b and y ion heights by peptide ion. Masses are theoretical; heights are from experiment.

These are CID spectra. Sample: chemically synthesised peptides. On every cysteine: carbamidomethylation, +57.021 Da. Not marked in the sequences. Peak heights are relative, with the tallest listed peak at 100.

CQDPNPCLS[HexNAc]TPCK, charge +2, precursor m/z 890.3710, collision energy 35
#1 872.303 [100%] [b7]
#2 404.196 [77%] [y3]
#3 615.219 [47%] [b5]
#4 985.387 [30%] [b8]
#5 1165.523 [24%] [y8]
#6 505.244 [22%] [y4]
#7 688.813 [19%] [y10²⁺]
#8 795.355 [16%] [y5]
#9 1376.618 [15%] [y10]
#10 746.326 [11%] [y11²⁺]
#11 1275.498 [10%] [b9]
#12 810.356 [9%] [y12²⁺]
#13 289.096 [8%] [b2]
#14 640.286 [7%] [y9²⁺]
#15 534.739 [6%] [y7²⁺]
#16 1491.645 [6%] [y11]
#17 454.723 [3%] [y6²⁺]
#18 501.176 [3%] [b4]
#19 583.265 [3%] [y8²⁺]
#20 1633.629 [2%] [b12]

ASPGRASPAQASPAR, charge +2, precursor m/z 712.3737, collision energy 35
#1 625.318 [100%] [b14²⁺]
#2 797.426 [78%] [y8]
#3 955.496 [78%] [y10]
#4 633.339 [58%] [y13²⁺]
#5 1081.538 [50%] [b12]
#6 884.458 [47%] [y9]
#7 1249.628 [35%] [b14]
#8 343.209 [21%] [y3]
#9 469.252 [21%] [b5]
#10 923.469 [20%] [b10]
#11 700.374 [17%] [y7]
#12 994.506 [17%] [b11]
#13 627.321 [16%] [b7]
#14 501.278 [14%] [y5]
#15 430.241 [13%] [y4]
#16 629.337 [10%] [y6]
#17 676.855 [10%] [y14²⁺]
#18 795.411 [9%] [b9]
#19 256.129 [7%] [b3]
#20 556.302 [7%] [y11²⁺]
#21 540.289 [6%] [b6]
#22 462.238 [5%] [b10²⁺]
#23 497.757 [4%] [b11²⁺]
#24 584.813 [4%] [y12²⁺]
#25 589.799 [4%] [b13²⁺]
#26 541.273 [3%] [b12²⁺]
#27 398.209 [2%] [b9²⁺]
#28 399.217 [1%] [y8²⁺]

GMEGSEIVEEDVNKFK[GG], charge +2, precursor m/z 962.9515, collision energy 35
#1 1122.543 [100%] [y8]
#2 1221.611 [96%] [y9]
#3 408.224 [50%] [y2]
#4 1664.747 [50%] [b15]
#5 864.457 [45%] [y6]
#6 993.500 [40%] [y7]
#7 650.362 [39%] [y4]
#8 749.430 [36%] [y5]
#9 1334.695 [32%] [y10]
#10 1517.679 [32%] [b14]
#11 536.319 [29%] [y3]
#12 803.360 [26%] [b8]
#13 804.399 [26%] [y13²⁺]
#14 932.403 [21%] [b9]
#15 934.441 [21%] [y15²⁺]
#16 1176.473 [20%] [b11]
#17 1275.541 [19%] [b12]
#18 704.292 [18%] [b7]
#19 868.921 [18%] [y14²⁺]
#20 1061.446 [14%] [b10]
#21 1389.584 [13%] [b13]
#22 1463.738 [12%] [y11]
#23 732.372 [11%] [y11²⁺]
#24 775.888 [9%] [y12²⁺]
#25 667.851 [8%] [y10²⁺]
#26 591.208 [7%] [b6]
#27 611.309 [5%] [y9²⁺]
#28 318.112 [4%] [b3]
#29 375.133 [3%] [b4]
#30 462.165 [3%] [b5]
#31 759.343 [3%] [b14²⁺]
#32 1550.770 [3%] [y12]
#33 1607.791 [3%] [y13]
#34 561.775 [2%] [y8²⁺]

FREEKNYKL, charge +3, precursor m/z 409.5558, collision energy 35
#1 548.283 [100%] [b8²⁺]
#2 433.219 [28%] [b3]
#3 397.724 [24%] [y6²⁺]
#4 562.262 [18%] [b4]
#5 537.303 [17%] [y4]
#6 484.235 [12%] [b7²⁺]
#7 304.177 [8%] [b2]
#8 690.357 [8%] [b5]
#9 540.296 [7%] [y8²⁺]
#10 333.203 [6%] [y5²⁺]
#11 132.102 [5%] [y1]
#12 345.682 [5%] [b5²⁺]
#13 423.260 [5%] [y3]
#14 260.197 [4%] [y2]
#15 967.463 [4%] [b7]
#16 804.400 [2%] [b6]
#17 269.155 [1%] [y4²⁺]

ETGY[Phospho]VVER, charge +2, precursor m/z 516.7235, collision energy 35
#1 502.298 [100%] [y4]
#2 401.678 [83%] [y6²⁺]
#3 304.162 [73%] [y2]
#4 403.230 [63%] [y3]
#5 175.119 [47%] [y1]
#6 802.349 [42%] [y6]
#7 858.328 [24%] [b7]
#8 729.286 [21%] [b6]
#9 452.202 [18%] [y7²⁺]
#10 373.168 [13%] [y5²⁺]
#11 745.328 [12%] [y5]
#12 288.119 [11%] [b3]
#13 231.098 [6%] [b2]
#14 903.397 [6%] [y7]
#15 630.217 [5%] [b5]
#16 251.653 [3%] [y4²⁺]
#17 531.149 [3%] [b4]

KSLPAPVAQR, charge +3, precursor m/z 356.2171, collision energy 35
#1 285.672 [100%] [y5²⁺]
#2 497.308 [53%] [b5]
#3 374.215 [31%] [y3]
#4 297.684 [30%] [b6²⁺]
#5 347.218 [29%] [b7²⁺]
#6 473.283 [12%] [y4]
#7 570.336 [11%] [y5]
#8 303.178 [7%] [y2]
#9 382.737 [7%] [b8²⁺]
#10 426.271 [6%] [b4]
#11 175.119 [5%] [y1]
#12 213.639 [4%] [b4²⁺]
#13 249.158 [4%] [b5²⁺]
#14 329.218 [3%] [b3]
#15 369.716 [3%] [y7²⁺]
#16 693.429 [3%] [b7]
#17 187.611 [2%] [y3²⁺]
#18 469.775 [1%] [y9²⁺]

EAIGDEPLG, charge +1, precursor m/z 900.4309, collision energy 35
#1 615.262 [100%] [b6]
#2 700.351 [93%] [y7]
#3 825.399 [76%] [b8]
#4 286.176 [36%] [y3]
#5 587.267 [36%] [y6]
#6 415.219 [20%] [y4]
#7 712.315 [9%] [b7]
#8 486.219 [5%] [b5]
#9 530.246 [3%] [y5]
#10 771.388 [2%] [y8]

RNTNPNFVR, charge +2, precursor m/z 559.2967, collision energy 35
#1 943.474 [100%] [b8]
#2 961.485 [77%] [y8]
#3 486.242 [69%] [b4]
#4 844.406 [62%] [b7]
#5 422.707 [59%] [b7²⁺]
#6 697.338 [56%] [b6]
#7 632.352 [51%] [y5]
#8 175.119 [41%] [y1]
#9 847.442 [36%] [y7]
#10 746.394 [23%] [y6]
#11 481.246 [13%] [y8²⁺]
#12 349.172 [10%] [b6²⁺]
#13 421.256 [10%] [y3]
#14 472.241 [10%] [b8²⁺]
#15 372.199 [8%] [b3]
#16 271.151 [5%] [b2]
#17 274.187 [5%] [y2]
#18 535.299 [5%] [y4]
#19 583.295 [5%] [b5]

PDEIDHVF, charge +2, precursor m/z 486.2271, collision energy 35
#1 354.153 [100%] [b6²⁺]
#2 403.688 [98%] [b7²⁺]
#3 707.299 [71%] [b6]
#4 759.367 [27%] [y6]
#5 806.368 [25%] [b7]
#6 166.086 [20%] [y1]
#7 213.087 [15%] [b2]
#8 874.394 [15%] [y7]
#9 265.155 [12%] [y2]
#10 342.130 [12%] [b3]
#11 517.241 [12%] [y4]
#12 455.214 [11%] [b4]
#13 570.241 [10%] [b5]
#14 630.325 [10%] [y5]
#15 402.214 [9%] [y3]
#16 380.187 [5%] [y6²⁺]

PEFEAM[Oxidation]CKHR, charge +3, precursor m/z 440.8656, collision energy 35
#1 547.747 [100%] [y8²⁺]
#2 612.268 [33%] [y9²⁺]
#3 409.692 [19%] [y6²⁺]
#4 227.103 [13%] [b2]
#5 312.178 [7%] [y2]
#6 175.119 [6%] [y1]
#7 474.213 [6%] [y7²⁺]
#8 503.214 [5%] [b4]
#9 374.171 [4%] [b3]
#10 573.739 [4%] [b9²⁺]
#11 574.251 [4%] [b5]
#12 600.303 [2%] [y4]
#13 505.210 [1%] [b8²⁺]

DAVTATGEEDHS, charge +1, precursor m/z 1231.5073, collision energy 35
#1 1126.465 [100%] [b11]
#2 1116.480 [67%] [y11]
#3 946.375 [45%] [y9]
#4 774.290 [35%] [y7]
#5 845.327 [26%] [y8]
#6 673.242 [22%] [y6]
#7 1045.443 [16%] [y10]
#8 989.406 [10%] [b10]
#9 487.178 [8%] [y4]
#10 874.379 [8%] [b9]
#11 745.336 [7%] [b8]
#12 616.221 [5%] [y5]
#13 559.272 [3%] [b6]
#14 358.136 [1%] [y3]
#15 458.225 [1%] [b5]

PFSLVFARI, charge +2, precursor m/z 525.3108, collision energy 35
#1 805.493 [100%] [y7]
#2 459.763 [71%] [b8²⁺]
#3 506.309 [61%] [y4]
#4 605.377 [54%] [y5]
#5 245.128 [26%] [b2]
#6 718.461 [19%] [y6]
#7 332.160 [17%] [b3]
#8 445.245 [17%] [b4]
#9 544.313 [16%] [b5]
#10 359.240 [12%] [y3]
#11 952.561 [12%] [y8]
#12 691.381 [7%] [b6]
#13 288.203 [5%] [y2]
#14 762.419 [2%] [b7]
#15 918.520 [1%] [b8]

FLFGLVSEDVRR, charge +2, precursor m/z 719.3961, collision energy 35
#1 589.320 [100%] [y10²⁺]
#2 430.288 [87%] [y3]
#3 1263.673 [58%] [b11]
#4 545.315 [39%] [y4]
#5 761.390 [37%] [y6]
#6 677.402 [36%] [b6]
#7 515.786 [33%] [y9²⁺]
#8 578.334 [31%] [b5]
#9 860.458 [27%] [y7]
#10 465.250 [25%] [b4]
#11 1008.504 [21%] [b9]
#12 645.862 [20%] [y11²⁺]
#13 261.160 [19%] [b2]
#14 632.340 [15%] [b11²⁺]
#15 1030.564 [14%] [y9]
#16 674.358 [13%] [y5]
#17 487.275 [12%] [y8²⁺]
#18 1177.632 [10%] [y10]
#19 764.434 [6%] [b7]
#20 893.477 [6%] [b8]
#21 973.543 [6%] [y8]
#22 381.199 [4%] [y6²⁺]
#23 408.228 [4%] [b3]
#24 331.220 [3%] [y2]
#25 1290.716 [3%] [y11]